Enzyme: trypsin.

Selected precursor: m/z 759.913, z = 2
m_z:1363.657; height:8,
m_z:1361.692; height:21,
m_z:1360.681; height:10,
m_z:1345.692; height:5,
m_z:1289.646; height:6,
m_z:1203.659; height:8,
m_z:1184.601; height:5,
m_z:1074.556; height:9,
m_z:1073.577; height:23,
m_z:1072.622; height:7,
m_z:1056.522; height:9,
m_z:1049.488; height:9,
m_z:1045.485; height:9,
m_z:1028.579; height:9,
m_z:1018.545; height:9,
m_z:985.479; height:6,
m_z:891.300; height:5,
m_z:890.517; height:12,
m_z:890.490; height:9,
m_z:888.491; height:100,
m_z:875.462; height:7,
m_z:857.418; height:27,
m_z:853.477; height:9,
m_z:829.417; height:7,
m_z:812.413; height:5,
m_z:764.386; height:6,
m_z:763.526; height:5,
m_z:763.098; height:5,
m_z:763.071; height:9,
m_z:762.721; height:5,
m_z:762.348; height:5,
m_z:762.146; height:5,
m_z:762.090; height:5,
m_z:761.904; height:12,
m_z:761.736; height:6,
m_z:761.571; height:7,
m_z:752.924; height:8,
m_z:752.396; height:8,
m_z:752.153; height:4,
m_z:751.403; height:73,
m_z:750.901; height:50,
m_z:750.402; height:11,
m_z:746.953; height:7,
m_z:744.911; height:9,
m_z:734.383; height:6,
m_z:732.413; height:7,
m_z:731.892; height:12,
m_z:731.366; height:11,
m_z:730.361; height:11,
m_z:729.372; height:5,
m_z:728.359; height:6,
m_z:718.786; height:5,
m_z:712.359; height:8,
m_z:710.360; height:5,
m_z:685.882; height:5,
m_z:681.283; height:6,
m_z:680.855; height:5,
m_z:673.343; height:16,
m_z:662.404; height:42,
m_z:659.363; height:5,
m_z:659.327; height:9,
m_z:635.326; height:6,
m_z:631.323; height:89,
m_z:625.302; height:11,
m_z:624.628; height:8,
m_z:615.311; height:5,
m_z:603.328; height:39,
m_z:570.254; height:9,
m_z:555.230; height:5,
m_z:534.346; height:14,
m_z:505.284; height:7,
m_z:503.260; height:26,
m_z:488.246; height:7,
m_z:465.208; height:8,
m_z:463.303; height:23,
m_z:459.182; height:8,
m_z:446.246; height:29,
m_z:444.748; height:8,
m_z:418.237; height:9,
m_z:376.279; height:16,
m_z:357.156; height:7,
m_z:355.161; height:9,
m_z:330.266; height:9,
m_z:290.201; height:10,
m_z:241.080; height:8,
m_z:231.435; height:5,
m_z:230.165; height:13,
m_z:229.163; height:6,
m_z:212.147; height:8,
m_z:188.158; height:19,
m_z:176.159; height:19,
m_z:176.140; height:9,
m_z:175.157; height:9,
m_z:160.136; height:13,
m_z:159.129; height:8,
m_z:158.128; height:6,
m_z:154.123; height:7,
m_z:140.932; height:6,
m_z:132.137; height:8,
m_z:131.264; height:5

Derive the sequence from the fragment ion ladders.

The neutral mass calculated from the precursor m/z 759.913 and charge 2+ is 1517.811 Da.

y ions in order from the C-terminus, measured from water plus a proton (19.018):
y1 376.279: +357.261 = K(+229.16)
y2 463.303: +87.024 = S
y3 534.346: +71.043 = A
y4 662.404: +128.058 = Q
y6 888.491: +226.087 = a gap that may be E + P (this step gives no order)
y8 1073.577: +185.086 = a gap that may be A + N, or G + Q (this step gives no order)
The gap from the last y ion to the whole peptide (MH+) is 445.24, which corresponds to a gap that may be D + T, or E + S, after taking off the terminal +229.16 (this step gives no order)

Series: b; read from: N-terminus; start: a proton (1.007):
b2 446.246: +445.239 = a gap that may be D + T, or E + S, after taking off the terminal +229.16 (this step gives no order)
b3 503.260: +57.014 = G
b4 631.323: +128.063 = Q
b6 857.418: +226.095 = a gap that may be E + P (this step gives no order)
b7 985.479: +128.061 = Q
b8 1056.522: +71.043 = A
Subtract the last b ion from the whole peptide (MH+, less water): 444.29 = a gap that may be K(+229.16) + S (this step gives no order)

Result: (445.239 Da)GQ(226.095 Da)QASK[TMT6plex], incomplete where a mass is shown.

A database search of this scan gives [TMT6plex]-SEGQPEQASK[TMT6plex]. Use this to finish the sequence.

- [TMT6plex]-SE: calculated 445.238, observed 445.239
- PE: calculated 226.095, observed 226.095
Whole peptide: calculated 1517.809 Da, measured 1517.811.

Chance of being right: 99%
Marked peaks: 355.161 [QPE internal]; 376.279 [y1]; 444.748 [y6²⁺]; 446.246 [b2]; 463.303 [y2]; 503.260 [b3]; 534.346 [y3]; 603.328 [a4]; 631.323 [b4]; 662.404 [y4]; 710.360 [b5-H2O]; 750.901 [prec-H2O²⁺]; 751.403 [prec-NH3²⁺]; 857.418 [b6]; 888.491 [y6]; 985.479 [b7]; 1056.522 [b8]; 1073.577 [y8]; 1184.601 [y9-H2O]